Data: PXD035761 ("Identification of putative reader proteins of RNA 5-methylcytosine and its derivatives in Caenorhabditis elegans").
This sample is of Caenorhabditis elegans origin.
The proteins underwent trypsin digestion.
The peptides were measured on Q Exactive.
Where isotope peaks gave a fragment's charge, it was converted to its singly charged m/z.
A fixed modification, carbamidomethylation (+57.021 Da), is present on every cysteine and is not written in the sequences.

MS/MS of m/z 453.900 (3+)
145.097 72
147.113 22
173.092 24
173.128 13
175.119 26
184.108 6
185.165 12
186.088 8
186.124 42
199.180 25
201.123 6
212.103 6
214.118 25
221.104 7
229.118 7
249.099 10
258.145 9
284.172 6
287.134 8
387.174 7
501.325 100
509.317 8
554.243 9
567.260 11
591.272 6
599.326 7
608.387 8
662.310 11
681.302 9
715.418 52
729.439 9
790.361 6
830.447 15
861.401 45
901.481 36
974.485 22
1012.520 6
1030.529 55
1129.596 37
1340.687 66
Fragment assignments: 147.11 -> y1, 284.17 -> y2, 591.27 -> y4, 662.31 -> y5, 790.36 -> y6, 861.40 -> y7, 974.49 -> y8, 173.09 -> b2, 287.13 -> b3, 387.17 -> y6-NH3^2, 145.10 -> a2
Leading candidate: TANVIAQACFHK - 99%
Monoisotopic mass: 1358.6765 Da; Matched intensity: 27%; Bond coverage: 9 of 11; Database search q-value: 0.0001; Protein match: Protein SDA1 homolog (pro-3, Q9NEU2); Protein positions: 235-246